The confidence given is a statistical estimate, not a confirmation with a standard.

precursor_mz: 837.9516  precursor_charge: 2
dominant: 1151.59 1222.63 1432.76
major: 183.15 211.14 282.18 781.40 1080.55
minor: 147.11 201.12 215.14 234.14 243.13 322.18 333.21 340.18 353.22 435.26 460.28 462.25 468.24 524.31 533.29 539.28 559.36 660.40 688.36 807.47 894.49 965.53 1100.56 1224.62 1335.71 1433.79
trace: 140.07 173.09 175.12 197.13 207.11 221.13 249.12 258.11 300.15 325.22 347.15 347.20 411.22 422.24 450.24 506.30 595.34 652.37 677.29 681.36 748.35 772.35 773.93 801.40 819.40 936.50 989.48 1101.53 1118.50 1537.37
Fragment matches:
1432.76: y14
1222.63: y12
1151.59: y11
1080.55: y10
183.15: internal LP-28
282.18: internal PLA
211.14: internal LP
781.40: b8
894.49: b9
215.14: a2
965.53: y9
1335.71: y13
468.24: internal PLAAD
322.18: b3-18
243.13: b2
353.22: internal PLAA
533.29: y5
234.14: y2
435.26: b4-18
462.25: y4
340.18: b3
333.21: y3
539.28: internal PLAADA
524.31: b5
147.11: y1
506.30: b5-18
249.12: internal TF
258.11: internal AAD
221.13: internal TF-28
595.34: b6
Candidates:
1. ELPLAADALTFAEVSK: confident, 99%
Modified residues: none | Molecular formula: C76H123N17O25 | Intensity explained: 80% | Bonds covered: 13 of 15 | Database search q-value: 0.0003 | From protein: Plakophilin-3 (PKP3, Q9Y446) | Neutral mass: 1673.889 Da | Order not shown by the fragments: E1-L2, T10-F11

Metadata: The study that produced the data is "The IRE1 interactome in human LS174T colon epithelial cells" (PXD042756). Sample origin: Homo sapiens. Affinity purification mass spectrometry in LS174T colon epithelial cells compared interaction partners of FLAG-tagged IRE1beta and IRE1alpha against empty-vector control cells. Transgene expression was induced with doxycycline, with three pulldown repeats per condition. Recorded for this sample: strain: LS174T; material: colon epithelial cell line. The protein sample was treated with trypsin for digestion. The measurements were made on Q Exactive. Peaks come from MaxQuant's processed lists, in which most multiply charged fragments are given as 1+.